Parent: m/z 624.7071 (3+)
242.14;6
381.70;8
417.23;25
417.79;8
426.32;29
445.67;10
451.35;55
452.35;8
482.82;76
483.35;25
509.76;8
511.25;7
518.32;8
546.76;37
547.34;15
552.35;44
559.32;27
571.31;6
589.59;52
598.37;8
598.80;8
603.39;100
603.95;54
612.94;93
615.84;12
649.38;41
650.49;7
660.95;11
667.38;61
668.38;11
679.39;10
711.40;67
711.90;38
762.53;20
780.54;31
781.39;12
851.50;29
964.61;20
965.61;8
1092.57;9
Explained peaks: 451.35 y1, 552.35 y2, 667.38 y3, 780.54 y4, 511.25 y6 2+, 679.39 b3, 851.50 b5, 426.32 b5 2+, 964.61 b6, 482.82 b6 2+, 603.39 b8 2+, 660.95 b9 2+, 711.40 b10 2+, 649.38 y3-H2O, 417.23 b5-H2O 2+, 546.76 b7 2+ or y7 2+, 762.53 y4-H2O or b4-H2O, 1092.57 b7 or y7, 452.35 y1 iso1, 668.38 y3 iso1, 781.39 y4 iso1, 965.61 b6 iso1
Suggested sequence: [TMTpro]-QFVTALQLDTK[TMTpro] (confidence 99%)
PTMs: a TMTpro tag on the N-terminus and a TMTpro tag on K11 | Theoretical neutral mass: 1871.1013 Da | Precursor error: -1.0 ppm | Intensity explained: 64% | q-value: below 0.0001

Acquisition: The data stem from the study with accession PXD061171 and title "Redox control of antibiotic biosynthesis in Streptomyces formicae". The material is from Streptomyces formicae. Recorded for this sample: material: whole-cell biomass; medium: SFM agar; time: 5 days growth. Protease: trypsin. Run on Orbitrap Eclipse, fragmented with CID. Low-resolution MS/MS; allow 0.5 m/z on fragment masses.